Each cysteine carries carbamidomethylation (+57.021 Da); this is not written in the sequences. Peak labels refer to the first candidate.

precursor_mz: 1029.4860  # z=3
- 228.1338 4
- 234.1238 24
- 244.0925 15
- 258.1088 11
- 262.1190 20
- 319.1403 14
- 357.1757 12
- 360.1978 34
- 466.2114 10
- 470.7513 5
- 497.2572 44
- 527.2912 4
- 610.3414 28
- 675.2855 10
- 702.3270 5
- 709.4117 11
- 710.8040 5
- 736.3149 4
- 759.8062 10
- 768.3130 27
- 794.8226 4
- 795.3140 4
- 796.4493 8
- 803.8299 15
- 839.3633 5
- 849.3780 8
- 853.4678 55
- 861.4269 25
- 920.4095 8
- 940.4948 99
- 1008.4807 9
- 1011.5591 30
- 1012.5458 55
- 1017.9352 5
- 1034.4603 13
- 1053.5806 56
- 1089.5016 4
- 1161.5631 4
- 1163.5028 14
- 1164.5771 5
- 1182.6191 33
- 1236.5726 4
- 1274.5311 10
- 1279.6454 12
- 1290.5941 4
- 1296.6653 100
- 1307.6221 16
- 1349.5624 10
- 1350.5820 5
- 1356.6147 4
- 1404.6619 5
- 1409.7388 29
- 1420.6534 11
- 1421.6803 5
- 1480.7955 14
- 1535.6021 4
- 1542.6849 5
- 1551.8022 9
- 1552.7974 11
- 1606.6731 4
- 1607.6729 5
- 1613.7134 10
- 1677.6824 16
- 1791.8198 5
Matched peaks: 360.1978: y3 +GQR, 497.2572: y4 +H, 610.3414: y5 +I, 709.4117: y6 +V, 796.4493: y7 +S, 853.4678: y8 +G, 940.4948: y9 +S, 470.7513: y9^2, 1053.5806: y10 +L, 527.2912: y10^2, 1182.6191: y11 +E, 1296.6653: y12 +N, 1409.7388: y13 +I, 1480.7955: y14 +A, 1551.8022: y15 +A, 262.1190: b2 +NF, 319.1403: b3 +G, 466.2114: b4 +F, 702.3270: b6 +VH, 849.3780: b7 +M(ox), 920.4095: b8 +A, 1034.4603: b9 +N, 1163.5028: b10 +E, 1349.5624: b12 +GE, 675.2855: b12^2, 710.8040: b13^2 +A, 1535.6021: b14 +D, 768.3130: b14^2, 1606.6731: b15 +A, 803.8299: b15^2, 1677.6824: b16 +A, 839.3633: b16^2, 1279.6454: y12-NH3, 1404.6619: y27-NH3^2, 759.8062: b14-NH3^2, 794.8226: b15-H2O^2, 795.3140: b15-NH3^2, 234.1238: a2, 228.1338: int IN, 244.0925: int NE, 258.1088: int GEA, 357.1757: int INE, 1552.7974: y15 M+1, 1607.6729: b15 M+1
ID: NFGFVHM(ox)ANEGEADAAINELSGSVIHGQR, probability 99%
PTMs: oxidation on M7 | Molecular formula: C131H200N40O45S | Explained intensity: 79% | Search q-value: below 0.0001 | Source protein: RRM domain-containing protein (DPMN_101506, A0A9D4LIW2) | Location: 37-65 | Measured neutral mass: 3085.436 Da

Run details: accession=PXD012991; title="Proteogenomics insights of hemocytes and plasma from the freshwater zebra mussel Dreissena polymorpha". The biological source of the sample is Dreissena polymorpha. Proteolysis: trypsin. Recorded on Q Exactive.